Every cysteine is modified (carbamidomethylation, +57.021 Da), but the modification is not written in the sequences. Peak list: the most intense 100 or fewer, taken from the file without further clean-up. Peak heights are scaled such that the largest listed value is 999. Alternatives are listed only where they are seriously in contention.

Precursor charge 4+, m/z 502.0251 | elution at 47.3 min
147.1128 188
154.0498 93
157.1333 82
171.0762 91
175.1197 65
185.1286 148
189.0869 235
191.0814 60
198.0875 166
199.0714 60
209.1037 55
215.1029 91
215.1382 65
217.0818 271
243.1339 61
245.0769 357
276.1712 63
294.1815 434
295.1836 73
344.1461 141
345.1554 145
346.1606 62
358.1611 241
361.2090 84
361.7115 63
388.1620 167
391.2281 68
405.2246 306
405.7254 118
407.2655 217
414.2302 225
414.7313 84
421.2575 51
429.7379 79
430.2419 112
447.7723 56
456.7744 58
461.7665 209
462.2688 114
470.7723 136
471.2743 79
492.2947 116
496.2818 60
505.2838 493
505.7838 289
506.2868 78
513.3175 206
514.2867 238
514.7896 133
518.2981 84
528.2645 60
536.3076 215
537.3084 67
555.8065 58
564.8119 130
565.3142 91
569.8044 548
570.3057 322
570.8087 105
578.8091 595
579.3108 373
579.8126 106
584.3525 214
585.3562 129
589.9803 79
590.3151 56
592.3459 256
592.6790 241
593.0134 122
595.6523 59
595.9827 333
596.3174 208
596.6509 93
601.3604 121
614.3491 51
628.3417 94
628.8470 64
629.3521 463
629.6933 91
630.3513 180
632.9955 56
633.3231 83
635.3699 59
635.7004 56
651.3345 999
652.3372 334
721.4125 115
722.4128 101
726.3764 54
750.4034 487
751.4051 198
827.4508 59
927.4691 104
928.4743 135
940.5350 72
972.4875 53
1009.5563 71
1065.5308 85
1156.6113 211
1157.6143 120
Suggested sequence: LAVHAHPTLSEVVDELFK
Estimated probability: 0.99
Modifications: none
Chemical formula: C92H145N23O27
Theoretical neutral mass: 2004.0680 Da
Matched intensity: 71%
Bond coverage: 14 of 17
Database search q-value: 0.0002
Measured neutral mass: 2004.071 Da
Order not shown by the fragments: L1-A2, V3-H4, P7-T8
Annotation:
- y1, 147.1128
- a2, 157.1333
- b2, 185.1286
- internal SE-CO, 189.0869
- internal SE-H2O, 199.0714
- internal HA, 209.1037
- internal VD, 215.1029
- internal TL, 215.1382
- internal SE, 217.0818
- internal EL, 243.1339
- internal DE, 245.0769
- y2-H2O, 276.1712
- y2, 294.1815
- y2+i, 295.1836
- internal VDE, 344.1461
- internal HAH, 346.1606
- internal DEL, 358.1611
- b8-H2O^2, 405.2246
- b8-H2O^2+i, 405.7254
- y3, 407.2655
- b8^2, 414.2302
- b8^2+i, 414.7313
- b4, 421.2575
- b9-H2O^2, 461.7665
- b9-H2O^2+i, 462.2688
- b9^2, 470.7723
- b9^2+i, 471.2743
- b5, 492.2947
- b10-H2O^2, 505.2838
- b10-H2O^2+i, 505.7838
- b10-H2O^2+2i, 506.2868
- b10^2, 514.2867
- b10^2+i, 514.7896
- y4-H2O, 518.2981
- internal PTLSE, 528.2645
- y4, 536.3076
- y4+i, 537.3084
- b11-H2O^2, 569.8044
- b11-H2O^2+i, 570.3057
- b11-H2O^2+2i, 570.8087
- b11^2, 578.8091
- b11^2+i, 579.3108
- b11^2+2i, 579.8126
- a6, 601.3604
- b12^2, 628.3417
- b12^2+i, 628.8470
- b6, 629.3521
- b6+i, 630.3513
- y5-H2O, 633.3231
- y5, 651.3345
- y5+i, 652.3372
- y6, 750.4034
- y6+i, 751.4051
- b8, 827.4508
- b9, 940.5350
- b10-H2O, 1009.5563
- b11, 1156.6113
- b11+i, 1157.6143

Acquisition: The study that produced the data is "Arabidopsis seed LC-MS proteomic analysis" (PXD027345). Origin (species): Arabidopsis thaliana. Cleavage enzyme: trypsin. Note that the data were acquired on Q Exactive HF with HCD fragmentation.